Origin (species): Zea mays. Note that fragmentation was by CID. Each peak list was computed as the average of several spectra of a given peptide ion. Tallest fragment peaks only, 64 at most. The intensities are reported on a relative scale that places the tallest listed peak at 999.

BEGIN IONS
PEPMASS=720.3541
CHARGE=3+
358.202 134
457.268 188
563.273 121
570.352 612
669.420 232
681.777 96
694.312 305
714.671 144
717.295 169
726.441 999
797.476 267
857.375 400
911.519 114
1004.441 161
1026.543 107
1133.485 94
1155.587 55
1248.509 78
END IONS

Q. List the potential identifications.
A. KDGVYMYFEDNAGVIVNPK (0.99)

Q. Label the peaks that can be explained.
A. 358.20 = y3, 457.27 = y4, 563.27 = b5, 570.35 = y5, 669.42 = y6, 681.78 = b11^2, 694.31 = b6, 714.67 = prec-17^3, 717.30 = b12^2, 726.44 = y7, 797.48 = y8, 857.38 = b7, 911.52 = y9, 1004.44 = b8, 1026.54 = y10, 1133.49 = b9, 1155.59 = y11, 1248.51 = b10